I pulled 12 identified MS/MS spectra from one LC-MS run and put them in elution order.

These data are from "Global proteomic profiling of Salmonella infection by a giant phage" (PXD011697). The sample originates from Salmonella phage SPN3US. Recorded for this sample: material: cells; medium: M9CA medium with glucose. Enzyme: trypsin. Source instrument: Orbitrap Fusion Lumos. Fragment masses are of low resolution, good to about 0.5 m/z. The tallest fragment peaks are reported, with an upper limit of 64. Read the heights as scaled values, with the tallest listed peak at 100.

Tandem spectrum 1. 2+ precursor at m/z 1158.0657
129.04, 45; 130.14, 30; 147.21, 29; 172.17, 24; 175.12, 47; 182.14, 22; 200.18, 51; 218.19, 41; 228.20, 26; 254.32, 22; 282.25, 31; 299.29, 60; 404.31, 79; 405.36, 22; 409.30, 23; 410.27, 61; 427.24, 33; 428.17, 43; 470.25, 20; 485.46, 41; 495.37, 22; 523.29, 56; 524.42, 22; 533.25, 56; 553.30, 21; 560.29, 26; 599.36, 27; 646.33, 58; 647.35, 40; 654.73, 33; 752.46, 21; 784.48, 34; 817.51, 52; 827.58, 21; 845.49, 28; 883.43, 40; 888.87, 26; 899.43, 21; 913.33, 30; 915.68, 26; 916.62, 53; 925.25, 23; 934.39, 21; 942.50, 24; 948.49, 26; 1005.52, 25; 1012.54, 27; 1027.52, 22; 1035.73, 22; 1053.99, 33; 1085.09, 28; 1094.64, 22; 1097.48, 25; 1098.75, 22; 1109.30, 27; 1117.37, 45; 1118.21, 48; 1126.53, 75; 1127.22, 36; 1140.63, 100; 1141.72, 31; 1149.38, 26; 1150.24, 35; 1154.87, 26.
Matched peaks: y1 147.21, a2 172.17, b2-H2O 182.14, b2 200.18, y2 218.19, b3-NH3 282.25, b3 299.29, y3 404.31, y3 iso1 405.36, b4-H2O 409.30, b4-NH3 410.27, b4 427.24, b5-NH3 523.29, b5-NH3 iso1 524.42, y4 533.25, y5 646.33, b8 934.39, y8 1005.52, b18++ or y18-H2O++ 1085.09, b9 1097.48, prec-H2O++ 1149.38
Peptide call: QAVQIEQHYGRPM[+15.9949]DIEWAK (confidence 99%)
Calculated monoisotopic mass: 2314.1165 Da | Precursor mass error: +0.2 ppm | Bond coverage: 11 of 18

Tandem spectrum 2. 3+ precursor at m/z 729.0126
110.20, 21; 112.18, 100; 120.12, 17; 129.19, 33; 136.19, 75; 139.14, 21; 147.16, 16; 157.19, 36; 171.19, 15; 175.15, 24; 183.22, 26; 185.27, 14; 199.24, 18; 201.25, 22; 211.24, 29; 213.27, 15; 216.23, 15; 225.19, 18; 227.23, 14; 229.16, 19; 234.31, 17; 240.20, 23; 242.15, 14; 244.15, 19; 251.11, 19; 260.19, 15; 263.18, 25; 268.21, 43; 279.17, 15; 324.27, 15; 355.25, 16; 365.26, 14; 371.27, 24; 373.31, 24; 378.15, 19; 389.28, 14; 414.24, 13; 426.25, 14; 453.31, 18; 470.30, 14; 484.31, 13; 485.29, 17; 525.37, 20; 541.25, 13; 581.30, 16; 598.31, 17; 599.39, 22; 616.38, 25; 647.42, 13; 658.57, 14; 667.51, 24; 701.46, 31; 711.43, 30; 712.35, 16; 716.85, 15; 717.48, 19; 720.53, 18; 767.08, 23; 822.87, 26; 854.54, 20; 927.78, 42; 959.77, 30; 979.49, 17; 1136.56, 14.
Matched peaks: immonium H 110.20, a1 112.18, immonium Y 136.19, y1-H2O 157.19, y1 175.15, a2 240.20, b2-NH3 251.11, b2 268.21, y5++ 324.27, b3 365.26, y3-H2O 371.27, y3 389.28, y5 647.42, b6 720.53, y13++ 854.54, y15++ 959.77
Peptide call: [+42.0106]-PQPIIEQHEM[+15.9949]NYEELTR (confidence 90%)
Calculated monoisotopic mass: 2184.0157 Da | Precursor mass error: +0.1 ppm | Bond coverage: 7 of 16 | Protein match: Uncharacterized protein (SPN3US_0176, G5DER9) | Organism: Salmonella phage

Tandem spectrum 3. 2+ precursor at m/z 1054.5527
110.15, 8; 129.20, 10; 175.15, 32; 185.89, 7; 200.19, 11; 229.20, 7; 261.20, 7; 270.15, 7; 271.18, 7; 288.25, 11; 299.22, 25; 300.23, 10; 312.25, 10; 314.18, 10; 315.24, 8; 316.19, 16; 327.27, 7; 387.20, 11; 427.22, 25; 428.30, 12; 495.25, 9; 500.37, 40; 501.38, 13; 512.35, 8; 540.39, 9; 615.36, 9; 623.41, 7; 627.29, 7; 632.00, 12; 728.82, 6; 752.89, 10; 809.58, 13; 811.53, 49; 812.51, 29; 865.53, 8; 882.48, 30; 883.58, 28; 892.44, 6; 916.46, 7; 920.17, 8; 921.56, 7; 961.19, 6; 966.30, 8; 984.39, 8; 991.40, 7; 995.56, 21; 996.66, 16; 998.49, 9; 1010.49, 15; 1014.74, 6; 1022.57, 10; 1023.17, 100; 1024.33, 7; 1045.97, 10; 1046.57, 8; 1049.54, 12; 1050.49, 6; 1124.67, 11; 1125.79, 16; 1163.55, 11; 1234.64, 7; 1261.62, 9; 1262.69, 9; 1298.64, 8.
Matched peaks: immonium H 110.15, y1 175.15, y2-H2O 270.15, y2 288.25, b3 299.22, y3 387.20, b4 427.22, y4 500.37, y4 iso1 501.38, a5 512.35, b5 540.39, y5 615.36, y7 811.53, y7 iso1 812.51, y8-NH3 865.53, y8 882.48, b8-H2O 966.30, b8 984.39, y9 995.56, y9 iso1 996.66, y17++ 998.49, y10 1124.67, y11 1261.62
Peptide call: LGQQIC[+57.0215]M[+15.9949]HELAPVDLVIR (confidence 99%)
Calculated monoisotopic mass: 2107.0918 Da | Precursor mass error: -0.5 ppm | Bond coverage: 14 of 17

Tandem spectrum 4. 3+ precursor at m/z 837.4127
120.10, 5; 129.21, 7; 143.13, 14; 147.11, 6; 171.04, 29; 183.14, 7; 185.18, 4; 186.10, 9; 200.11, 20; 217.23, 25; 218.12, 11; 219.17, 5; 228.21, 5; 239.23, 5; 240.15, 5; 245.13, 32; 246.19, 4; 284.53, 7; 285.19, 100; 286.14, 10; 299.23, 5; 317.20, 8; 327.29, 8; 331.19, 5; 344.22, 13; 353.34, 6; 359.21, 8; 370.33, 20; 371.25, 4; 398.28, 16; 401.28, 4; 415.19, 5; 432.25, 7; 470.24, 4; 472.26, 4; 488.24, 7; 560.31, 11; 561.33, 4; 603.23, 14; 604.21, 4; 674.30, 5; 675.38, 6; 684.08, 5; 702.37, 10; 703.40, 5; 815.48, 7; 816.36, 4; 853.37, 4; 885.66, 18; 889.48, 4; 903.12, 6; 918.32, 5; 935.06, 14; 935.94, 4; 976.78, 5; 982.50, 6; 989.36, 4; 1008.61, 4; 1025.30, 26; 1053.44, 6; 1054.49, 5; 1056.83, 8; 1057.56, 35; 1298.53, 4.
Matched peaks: immonium F 120.10, a2 143.13, y1 147.11, b2 171.04, y2-H2O 200.11, y2 218.12, b3 285.19, y3-H2O 299.23, y3 317.20, a4 370.33, b4 398.28, y4-NH3 415.19, y4 432.25, y5 560.31, y5 iso1 561.33, y6 675.38, y17++ 885.66, y18++ 935.06, y19++ 1008.61, y9 1053.44, y12 1298.53
Peptide call: VANLPFVGSDVLSSAAC[+57.0215]M[+15.9949]DKDVAK (confidence 99%)
Calculated monoisotopic mass: 2509.2193 Da | Precursor mass error: -1.2 ppm | Bond coverage: 14 of 23

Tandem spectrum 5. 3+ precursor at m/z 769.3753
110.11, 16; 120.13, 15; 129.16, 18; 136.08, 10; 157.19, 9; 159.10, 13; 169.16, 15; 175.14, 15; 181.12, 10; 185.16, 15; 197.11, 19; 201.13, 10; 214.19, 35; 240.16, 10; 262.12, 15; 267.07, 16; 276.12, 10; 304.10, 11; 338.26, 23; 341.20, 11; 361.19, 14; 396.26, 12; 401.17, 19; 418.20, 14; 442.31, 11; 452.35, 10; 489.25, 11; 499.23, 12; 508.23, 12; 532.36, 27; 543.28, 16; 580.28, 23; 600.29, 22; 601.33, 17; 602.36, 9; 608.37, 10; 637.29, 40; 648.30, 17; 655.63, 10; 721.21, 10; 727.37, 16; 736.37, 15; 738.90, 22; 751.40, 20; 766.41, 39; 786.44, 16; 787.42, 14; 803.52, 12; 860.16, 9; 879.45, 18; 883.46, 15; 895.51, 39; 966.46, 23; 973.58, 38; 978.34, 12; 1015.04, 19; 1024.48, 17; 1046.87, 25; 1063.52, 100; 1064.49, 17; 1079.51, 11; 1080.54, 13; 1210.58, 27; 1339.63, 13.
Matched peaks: immonium H 110.11, immonium F 120.13, immonium Y 136.08, y1 175.14, b2-NH3 197.11, b2 214.19, y2 338.26, b3 361.19, b4-NH3 401.17, b4 418.20, a5 489.25, b5-H2O 499.23, y9++ 532.36, y4 580.28, y5 637.29, y12++ 738.90, y6 766.41, y13++ 803.52, y14++ 860.16, y7 879.45, y15++ 895.51, y8 966.46, y17++ 973.58, y18++ 1046.87, y9 1063.52, y9 iso1 1064.49, y10 1210.58, y11 1339.63
Peptide call: VNM[+15.9949]GVAIEHEFPSIEGLEYR (confidence 99%)
Calculated monoisotopic mass: 2305.1049 Da | Precursor mass error: -0.4 ppm | Bond coverage: 17 of 19 | Protein match: Uncharacterized protein (SPN3US_0106, G5DEJ9) | Organism: Salmonella phage

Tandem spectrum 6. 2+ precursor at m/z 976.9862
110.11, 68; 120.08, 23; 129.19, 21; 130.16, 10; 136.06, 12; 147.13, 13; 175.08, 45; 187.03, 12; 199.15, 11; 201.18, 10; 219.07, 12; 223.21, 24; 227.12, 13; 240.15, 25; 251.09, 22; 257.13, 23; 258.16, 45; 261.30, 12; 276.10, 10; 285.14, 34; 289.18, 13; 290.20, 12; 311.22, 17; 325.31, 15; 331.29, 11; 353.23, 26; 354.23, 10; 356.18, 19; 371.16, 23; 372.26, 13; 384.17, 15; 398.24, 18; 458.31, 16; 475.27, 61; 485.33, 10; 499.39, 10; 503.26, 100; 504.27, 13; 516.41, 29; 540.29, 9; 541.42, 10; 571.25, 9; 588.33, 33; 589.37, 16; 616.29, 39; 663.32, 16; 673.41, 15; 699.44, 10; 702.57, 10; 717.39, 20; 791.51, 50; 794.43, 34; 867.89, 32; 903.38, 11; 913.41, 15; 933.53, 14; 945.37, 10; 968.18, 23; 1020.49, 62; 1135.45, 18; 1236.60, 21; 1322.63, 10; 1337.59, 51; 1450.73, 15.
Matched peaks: immonium H 110.11, y1 175.08, b2-H2O 201.18, b2 219.07, y2-NH3 289.18, a4 475.27, b4-H2O 485.33, b4 503.26, b4 iso1 504.27, y4 516.41, a5 588.33, b5 616.29, y5 663.32, b6-H2O 699.44, b6 717.39, y6 791.51, y14++ 794.43, y15++ 867.89, y16++ 903.38, b8 933.53, prec-H2O++ 968.18, y9 1020.49, y10 1135.45, y11 1236.60, y12 1337.59, y13 1450.73
Peptide call: FAFHITTDGGDKFPLMR (confidence 99%)
Calculated monoisotopic mass: 1951.9615 Da | Precursor mass error: -1.8 ppm | Bond coverage: 12 of 16 | Protein match: Putative thymidylate kinase (SPN3US_0100, G5DEJ3) | Organism: Salmonella phage

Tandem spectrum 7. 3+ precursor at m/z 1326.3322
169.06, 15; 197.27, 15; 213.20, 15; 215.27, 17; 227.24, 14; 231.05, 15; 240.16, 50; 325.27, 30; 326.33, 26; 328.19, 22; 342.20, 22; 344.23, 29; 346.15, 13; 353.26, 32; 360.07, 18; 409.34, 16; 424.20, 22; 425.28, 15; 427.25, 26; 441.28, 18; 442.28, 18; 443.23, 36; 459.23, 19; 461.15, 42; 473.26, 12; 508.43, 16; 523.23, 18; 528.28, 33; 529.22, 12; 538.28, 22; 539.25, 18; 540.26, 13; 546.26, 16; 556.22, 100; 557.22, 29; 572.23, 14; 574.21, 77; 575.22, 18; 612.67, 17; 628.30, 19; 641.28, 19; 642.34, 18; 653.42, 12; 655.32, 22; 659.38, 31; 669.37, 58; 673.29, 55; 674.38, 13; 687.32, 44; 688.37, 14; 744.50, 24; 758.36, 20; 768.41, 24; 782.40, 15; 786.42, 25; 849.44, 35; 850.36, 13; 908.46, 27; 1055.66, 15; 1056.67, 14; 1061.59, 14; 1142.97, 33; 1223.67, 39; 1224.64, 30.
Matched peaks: b2 215.27, b3 344.23, b4-H2O 441.28, b4 459.23, y4 508.43, y9++ 528.28, a5 546.26, b5-H2O 556.22, b5-H2O iso1 557.22, b5 574.21, b5 iso1 575.22, a6 or y18+++ 659.38, b6-H2O 669.37, b6 687.32, b6 iso1 688.37, y6 744.50, b7-H2O 768.41, b7 786.42, y9 1055.66, y21++ 1142.97, y11 1223.67, y11 iso1 1224.64
Peptide call: LTEDDIVPAAIPENTNPPLTNPNDPDPAPVDHVITFK (confidence 90%)
Calculated monoisotopic mass: 3975.9742 Da | Precursor mass error: +0.1 ppm | Bond coverage: 11 of 36 | Protein match: Virion structural protein (SPN3US_0141, G5DEN4) | Organism: Salmonella phage

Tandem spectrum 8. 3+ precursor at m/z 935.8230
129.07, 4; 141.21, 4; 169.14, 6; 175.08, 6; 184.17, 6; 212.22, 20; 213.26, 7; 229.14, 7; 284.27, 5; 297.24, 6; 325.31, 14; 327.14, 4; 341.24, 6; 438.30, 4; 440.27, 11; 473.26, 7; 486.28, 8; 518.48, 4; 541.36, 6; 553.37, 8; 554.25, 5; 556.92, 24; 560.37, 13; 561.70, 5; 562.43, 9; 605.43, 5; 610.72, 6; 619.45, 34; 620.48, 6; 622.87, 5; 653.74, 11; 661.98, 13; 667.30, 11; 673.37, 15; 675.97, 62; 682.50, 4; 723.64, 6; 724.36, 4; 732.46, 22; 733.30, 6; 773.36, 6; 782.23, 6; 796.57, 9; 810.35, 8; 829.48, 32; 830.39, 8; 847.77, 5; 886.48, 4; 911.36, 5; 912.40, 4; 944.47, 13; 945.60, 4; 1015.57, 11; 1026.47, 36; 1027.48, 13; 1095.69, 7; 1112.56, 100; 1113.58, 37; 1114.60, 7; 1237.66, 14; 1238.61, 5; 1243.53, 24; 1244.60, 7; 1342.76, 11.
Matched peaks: y1 175.08, y3-H2O 327.14, y4 473.26, b4 486.28, y11++ 556.92, y5 560.37, b10++ 562.43, b11++ 619.45, y6 673.37, b12++ 675.97, b13++ 732.46, b7 810.35, y8 829.48, y8 iso1 830.39, b8 911.36, b8 iso1 912.40, y9 944.47, y9 iso1 945.60, y10 1015.57, b9 1026.47, b9 iso1 1027.48, y11 1112.56, y11 iso1 1113.58, b11 1237.66, y12 1243.53, y12 iso1 1244.60, y13 1342.76
Peptide call: DDVRPLNTDPNILVMPADGVISQLGR (confidence 99%)
Calculated monoisotopic mass: 2804.4491 Da | Precursor mass error: -0.7 ppm | Bond coverage: 17 of 25

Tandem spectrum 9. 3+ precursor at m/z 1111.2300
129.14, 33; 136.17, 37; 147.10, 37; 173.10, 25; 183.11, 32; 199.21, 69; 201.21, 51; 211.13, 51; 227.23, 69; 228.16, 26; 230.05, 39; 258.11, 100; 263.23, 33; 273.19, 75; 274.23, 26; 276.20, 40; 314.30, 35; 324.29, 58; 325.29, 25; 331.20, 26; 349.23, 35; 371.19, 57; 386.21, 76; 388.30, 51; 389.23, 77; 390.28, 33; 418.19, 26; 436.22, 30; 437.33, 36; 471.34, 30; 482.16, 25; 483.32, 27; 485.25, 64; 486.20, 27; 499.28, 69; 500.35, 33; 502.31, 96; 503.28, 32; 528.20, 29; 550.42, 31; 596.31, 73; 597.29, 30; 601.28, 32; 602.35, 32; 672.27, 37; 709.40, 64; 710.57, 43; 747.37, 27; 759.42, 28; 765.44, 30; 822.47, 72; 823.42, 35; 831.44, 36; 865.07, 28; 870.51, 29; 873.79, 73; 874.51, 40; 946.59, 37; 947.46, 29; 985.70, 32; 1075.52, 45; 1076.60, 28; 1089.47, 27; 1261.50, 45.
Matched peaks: immonium Y 136.17, y1 147.10, a2 199.21, b2 227.23, y2 276.20, b3 314.30, b4 371.19, y3 389.23, b5-NH3 482.16, b5 499.28, y4 502.31, y4 iso1 503.28, b6 596.31, b6 iso1 597.29, y5 601.28, b7 709.40, b8 822.47, b8 iso1 823.42, y7 831.44, y14++ 873.79, y8 946.59, b9 985.70, y9 1075.52, y9 iso1 1076.60, y10 1261.50
Peptide call: IISGQPLIYGQSITDPC[+57.0215]LNWEDTEVLLEK (confidence 99%)
Calculated monoisotopic mass: 3330.6694 Da | Precursor mass error: -0.4 ppm | Bond coverage: 18 of 28

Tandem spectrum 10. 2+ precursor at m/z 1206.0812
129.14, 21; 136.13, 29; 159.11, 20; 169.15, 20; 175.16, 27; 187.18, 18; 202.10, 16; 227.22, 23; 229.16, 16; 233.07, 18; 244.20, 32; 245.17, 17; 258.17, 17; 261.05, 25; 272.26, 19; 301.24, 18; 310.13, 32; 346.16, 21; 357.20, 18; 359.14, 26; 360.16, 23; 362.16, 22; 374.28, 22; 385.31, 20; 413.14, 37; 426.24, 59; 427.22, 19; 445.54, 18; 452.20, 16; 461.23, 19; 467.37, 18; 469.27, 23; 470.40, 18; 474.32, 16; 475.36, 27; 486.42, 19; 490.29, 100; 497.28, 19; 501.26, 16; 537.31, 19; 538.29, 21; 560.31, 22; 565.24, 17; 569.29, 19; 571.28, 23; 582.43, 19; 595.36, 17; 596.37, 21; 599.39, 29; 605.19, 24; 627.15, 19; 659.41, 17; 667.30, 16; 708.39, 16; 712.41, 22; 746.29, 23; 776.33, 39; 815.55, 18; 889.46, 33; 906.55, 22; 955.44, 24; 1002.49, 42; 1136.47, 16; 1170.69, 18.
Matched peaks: y1 175.16, b2 202.10, b5-NH3 469.27, b5 486.42, y4 490.29, a6 571.28, b6-NH3 582.43, b6 599.39, y5 605.19, b7 746.29, b8-H2O 815.55, y8-NH3 889.46, y8 906.55, y10 1136.47
Peptide call: NSLGNLFSVETLTEMGIDPAM[+15.9949]R (confidence 85%); or none of these (confidence 15%)
Calculated monoisotopic mass: 2410.1508 Da | Precursor mass error: -1.2 ppm | Bond coverage: 9 of 21

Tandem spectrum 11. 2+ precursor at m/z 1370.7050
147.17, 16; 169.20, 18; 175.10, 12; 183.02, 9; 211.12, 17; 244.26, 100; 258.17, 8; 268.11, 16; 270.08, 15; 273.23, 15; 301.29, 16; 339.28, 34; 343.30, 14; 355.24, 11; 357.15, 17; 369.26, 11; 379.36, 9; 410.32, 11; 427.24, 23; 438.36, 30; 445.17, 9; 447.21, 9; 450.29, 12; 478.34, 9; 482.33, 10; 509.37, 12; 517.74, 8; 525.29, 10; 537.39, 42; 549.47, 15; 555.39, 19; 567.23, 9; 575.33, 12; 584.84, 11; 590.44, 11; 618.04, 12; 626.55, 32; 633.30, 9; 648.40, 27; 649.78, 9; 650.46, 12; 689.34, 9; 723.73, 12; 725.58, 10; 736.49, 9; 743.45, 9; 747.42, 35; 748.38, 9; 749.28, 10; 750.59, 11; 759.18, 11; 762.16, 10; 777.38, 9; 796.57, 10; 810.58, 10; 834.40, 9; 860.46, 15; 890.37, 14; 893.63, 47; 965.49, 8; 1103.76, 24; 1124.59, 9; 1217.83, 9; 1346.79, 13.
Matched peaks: y1 147.17, y2 244.26, a2 273.23, b2 301.29, y3-H2O 339.28, y3 357.15, b4-H2O 427.24, y4-H2O 438.36, b4 445.17, y5-H2O 537.39, y5 555.39, b5-NH3 575.33, y6 626.55, b7-NH3 689.34, y7 725.58, a8 749.28, b8 777.38, y8 796.57, b9 890.37, y9 893.63, y11 1103.76, a11 1124.59, y12 1217.83, y13 1346.79
Peptide call: NWSGFGGALDM[+15.9949]LEENPLPAVAVVIPK (confidence 99%)
Calculated monoisotopic mass: 2739.3942 Da | Precursor mass error: +0.5 ppm | Bond coverage: 15 of 25

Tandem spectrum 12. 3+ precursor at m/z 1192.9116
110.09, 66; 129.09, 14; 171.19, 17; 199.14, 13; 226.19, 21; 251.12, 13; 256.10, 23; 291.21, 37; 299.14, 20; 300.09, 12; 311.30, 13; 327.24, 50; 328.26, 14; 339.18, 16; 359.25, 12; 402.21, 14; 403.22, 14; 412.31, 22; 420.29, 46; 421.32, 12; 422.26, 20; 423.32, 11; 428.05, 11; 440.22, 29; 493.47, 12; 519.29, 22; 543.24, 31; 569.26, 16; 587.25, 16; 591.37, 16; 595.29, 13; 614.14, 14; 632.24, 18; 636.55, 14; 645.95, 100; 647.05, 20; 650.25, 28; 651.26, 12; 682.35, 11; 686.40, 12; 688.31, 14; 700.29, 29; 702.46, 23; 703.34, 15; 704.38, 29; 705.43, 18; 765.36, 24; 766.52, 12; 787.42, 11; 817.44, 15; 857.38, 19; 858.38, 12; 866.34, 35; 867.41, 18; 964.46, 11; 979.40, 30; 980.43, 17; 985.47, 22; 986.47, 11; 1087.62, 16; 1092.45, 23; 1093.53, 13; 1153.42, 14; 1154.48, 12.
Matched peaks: immonium H 110.09, y1-H2O 129.09, a2 171.19, b2 199.14, b3 256.10, y3 291.21, a4 299.14, b4 327.24, y4-H2O 402.21, y4 420.29, y4 iso1 421.32, b5-H2O 422.26, b5 440.22, y5 519.29, b6-H2O 569.26, b6 587.25, y6-H2O 632.24, b14++ 645.95, y6 650.25, y6 iso1 651.26, b7-H2O 682.35, b7 700.29, b15++ 702.46, y7 765.36, y7 iso1 766.52, y8 866.34, y8 iso1 867.41, b20-H2O++ 964.46, y9 979.40, y9 iso1 980.43, b11 985.47, b11 iso1 986.47, y19++ 1087.62, y10 1092.45, y10 iso1 1093.53
Peptide call: TPGAIM[+15.9949]LGGGNPAHIPAMQDYFQTLLTDMVESGK (confidence 99%)
Calculated monoisotopic mass: 3575.7099 Da | Precursor mass error: +0.9 ppm | Bond coverage: 17 of 33